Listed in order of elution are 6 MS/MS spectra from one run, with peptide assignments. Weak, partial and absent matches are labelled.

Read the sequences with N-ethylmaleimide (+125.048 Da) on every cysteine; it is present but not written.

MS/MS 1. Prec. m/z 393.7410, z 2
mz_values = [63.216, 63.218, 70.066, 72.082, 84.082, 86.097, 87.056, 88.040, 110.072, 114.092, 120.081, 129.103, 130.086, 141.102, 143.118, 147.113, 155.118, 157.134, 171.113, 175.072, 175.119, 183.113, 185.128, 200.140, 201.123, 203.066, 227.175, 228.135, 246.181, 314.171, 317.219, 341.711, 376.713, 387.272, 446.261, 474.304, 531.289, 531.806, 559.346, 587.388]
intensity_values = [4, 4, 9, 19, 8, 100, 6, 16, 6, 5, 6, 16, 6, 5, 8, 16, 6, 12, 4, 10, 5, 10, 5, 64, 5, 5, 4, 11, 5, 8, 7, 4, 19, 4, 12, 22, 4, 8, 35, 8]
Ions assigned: y1 = 147.113; y2 = 246.181; y3 = 317.219; y4 = 446.261; y5 = 559.346; b2 = 228.135; y1-H2O = 129.103; y1-NH3 = 130.086; a1 = 87.056; a2 = 200.140; internal-AV-CO = 143.118; internal-AV = 171.113; internal-IL = 227.175; internal-LEA = 314.171; immonium V = 72.082; immonium K-NH3 = 84.082; immonium L/I = 86.097
Putative IDs:
1. NILEAVK (confidence 0.85)
PTMs: none
Chemical formula: C35H63N9O11
Calculated mass: 785.4647 Da
Precursor error: +3.5 ppm
Share of listed intensity explained: 65%
Stretches of unproven order: N1-I2

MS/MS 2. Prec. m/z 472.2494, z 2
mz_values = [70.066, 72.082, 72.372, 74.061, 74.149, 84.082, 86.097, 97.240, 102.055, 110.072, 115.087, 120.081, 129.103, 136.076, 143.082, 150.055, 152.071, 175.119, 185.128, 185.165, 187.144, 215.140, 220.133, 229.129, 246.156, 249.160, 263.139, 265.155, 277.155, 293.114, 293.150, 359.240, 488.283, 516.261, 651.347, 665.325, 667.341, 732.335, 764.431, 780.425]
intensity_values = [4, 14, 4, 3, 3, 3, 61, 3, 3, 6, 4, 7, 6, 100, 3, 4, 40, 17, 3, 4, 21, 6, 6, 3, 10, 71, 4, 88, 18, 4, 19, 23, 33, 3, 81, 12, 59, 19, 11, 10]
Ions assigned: -
Putative IDs: unidentified

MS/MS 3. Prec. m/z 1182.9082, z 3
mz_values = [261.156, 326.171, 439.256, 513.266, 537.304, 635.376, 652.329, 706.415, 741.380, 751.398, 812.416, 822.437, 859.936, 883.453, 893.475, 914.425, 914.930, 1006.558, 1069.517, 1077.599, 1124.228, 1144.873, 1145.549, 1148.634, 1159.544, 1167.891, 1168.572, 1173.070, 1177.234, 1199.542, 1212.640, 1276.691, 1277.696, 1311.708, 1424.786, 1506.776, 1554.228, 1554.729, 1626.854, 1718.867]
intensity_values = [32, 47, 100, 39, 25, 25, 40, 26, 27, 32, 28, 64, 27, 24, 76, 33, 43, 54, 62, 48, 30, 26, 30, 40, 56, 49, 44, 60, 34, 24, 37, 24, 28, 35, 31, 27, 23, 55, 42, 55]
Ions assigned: -
Putative IDs: no peptide assigned

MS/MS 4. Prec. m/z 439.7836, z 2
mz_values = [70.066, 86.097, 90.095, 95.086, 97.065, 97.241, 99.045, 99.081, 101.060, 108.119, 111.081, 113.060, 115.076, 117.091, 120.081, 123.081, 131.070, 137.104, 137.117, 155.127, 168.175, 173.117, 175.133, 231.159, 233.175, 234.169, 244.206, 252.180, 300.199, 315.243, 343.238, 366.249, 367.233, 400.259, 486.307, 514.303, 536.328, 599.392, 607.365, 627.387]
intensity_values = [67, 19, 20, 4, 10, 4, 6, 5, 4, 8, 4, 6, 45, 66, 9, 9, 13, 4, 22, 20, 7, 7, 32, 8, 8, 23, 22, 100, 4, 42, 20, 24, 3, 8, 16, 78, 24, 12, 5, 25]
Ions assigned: -
Putative IDs: unidentified

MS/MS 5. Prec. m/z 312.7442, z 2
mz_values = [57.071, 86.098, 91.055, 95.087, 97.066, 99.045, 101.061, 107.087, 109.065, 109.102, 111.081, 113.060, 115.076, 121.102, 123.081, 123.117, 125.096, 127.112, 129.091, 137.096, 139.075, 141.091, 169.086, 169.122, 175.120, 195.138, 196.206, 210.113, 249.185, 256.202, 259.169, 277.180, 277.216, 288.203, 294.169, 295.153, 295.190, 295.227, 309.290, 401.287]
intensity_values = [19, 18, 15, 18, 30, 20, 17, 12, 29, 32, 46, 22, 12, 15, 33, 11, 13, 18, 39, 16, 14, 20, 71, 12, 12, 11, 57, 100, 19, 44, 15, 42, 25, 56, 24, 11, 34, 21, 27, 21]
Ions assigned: -
Putative IDs: no reliable match

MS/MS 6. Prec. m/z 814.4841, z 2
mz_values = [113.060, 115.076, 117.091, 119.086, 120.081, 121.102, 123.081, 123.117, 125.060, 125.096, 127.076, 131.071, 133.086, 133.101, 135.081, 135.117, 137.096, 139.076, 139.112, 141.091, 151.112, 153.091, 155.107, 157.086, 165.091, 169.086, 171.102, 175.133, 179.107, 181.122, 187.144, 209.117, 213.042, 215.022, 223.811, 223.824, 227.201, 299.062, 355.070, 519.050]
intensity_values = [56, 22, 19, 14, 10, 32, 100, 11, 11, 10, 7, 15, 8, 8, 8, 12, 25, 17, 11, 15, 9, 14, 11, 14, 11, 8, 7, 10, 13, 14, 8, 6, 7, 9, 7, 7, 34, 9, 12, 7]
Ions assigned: -
Putative IDs: no confident match

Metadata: The origin of the sample is Drosophila melanogaster. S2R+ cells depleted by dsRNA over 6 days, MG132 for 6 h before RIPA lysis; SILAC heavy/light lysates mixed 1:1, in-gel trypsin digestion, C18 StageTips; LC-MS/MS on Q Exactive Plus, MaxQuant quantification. Conditions of this sample: strain: S2R+; material: cells; silac mix: Hakai knockdown (heavy) vs lacZ control knockdown (light), forward. Cleaved with trypsin. These are HCD spectra acquired on Q Exactive Plus.